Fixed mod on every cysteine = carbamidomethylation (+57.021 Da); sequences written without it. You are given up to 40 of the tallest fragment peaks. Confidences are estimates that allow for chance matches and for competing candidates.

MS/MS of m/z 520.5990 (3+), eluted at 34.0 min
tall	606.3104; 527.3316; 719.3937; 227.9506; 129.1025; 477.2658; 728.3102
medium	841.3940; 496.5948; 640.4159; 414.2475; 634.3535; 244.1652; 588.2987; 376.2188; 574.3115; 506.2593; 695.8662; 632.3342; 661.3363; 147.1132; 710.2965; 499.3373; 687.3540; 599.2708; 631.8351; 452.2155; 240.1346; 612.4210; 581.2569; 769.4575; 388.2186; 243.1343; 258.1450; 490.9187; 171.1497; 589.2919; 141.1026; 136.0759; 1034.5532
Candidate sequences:
- (-17.03)-QKTEEELLETTQK - confident, 99%
Modified residues: cyclisation to pyroglutamate on the N-terminus; Monoisotopic mass: 1558.7726 Da; Precursor error: +1.6 ppm; Bond coverage: 8 of 12; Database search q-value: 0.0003; Precursor neutral mass: 1558.775 Da; Stretches of unproven order: Q1-K2, T3-E5, T11-Q12
Assignments:
mz,ion
129.1025,y1-H2O
147.1132,y1
240.1346,b2
243.1343,int EL
258.1450,y2-NH3
376.2188,y3
452.2155,b4-H2O
477.2658,y4
581.2569,b5-H2O
588.2987,y5-H2O
599.2708,b5
606.3104,y5
710.2965,b6-H2O
719.3937,y6
728.3102,b6
841.3940,b7

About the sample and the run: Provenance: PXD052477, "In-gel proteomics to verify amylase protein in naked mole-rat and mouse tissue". The study covers Mus musculus and Heterocephalus glaber. The study asks how naked mole-rat hearts handle glycogen under anoxia and whether amylase protein is present in naked mole-rat and mouse organs. Heart, liver and brain homogenates from both species were separated by SDS-PAGE, and bands in the expected amylase size ranges were excised and analysed by proteomics to verify amylase. Proteolytic enzyme: trypsin. Mass spectrometer Orbitrap Exploris 480, fragmentation HCD.